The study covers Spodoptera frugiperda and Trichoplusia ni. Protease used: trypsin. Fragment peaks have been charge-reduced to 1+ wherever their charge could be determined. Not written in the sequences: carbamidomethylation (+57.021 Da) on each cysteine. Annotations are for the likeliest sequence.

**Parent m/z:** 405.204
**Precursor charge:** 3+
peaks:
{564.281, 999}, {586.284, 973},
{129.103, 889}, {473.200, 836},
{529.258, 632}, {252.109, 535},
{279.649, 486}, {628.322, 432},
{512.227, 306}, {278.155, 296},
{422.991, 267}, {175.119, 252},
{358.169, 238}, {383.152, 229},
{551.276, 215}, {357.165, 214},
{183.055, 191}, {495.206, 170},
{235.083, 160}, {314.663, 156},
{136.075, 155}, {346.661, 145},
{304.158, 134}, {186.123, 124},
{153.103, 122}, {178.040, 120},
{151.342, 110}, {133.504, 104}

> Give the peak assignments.
278.16,y2
529.26,y4
628.32,y5
314.66,y5(2+)
358.17,b4
473.20,b5
586.28,b6
129.10,y1-H2O
512.23,y4-NH3
186.12,int. GK
252.11,int. NH
383.15,int. NHM

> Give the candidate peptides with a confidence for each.
#1 GGKDDLVNHMK (very strong)

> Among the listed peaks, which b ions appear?
b4, b5 and b6.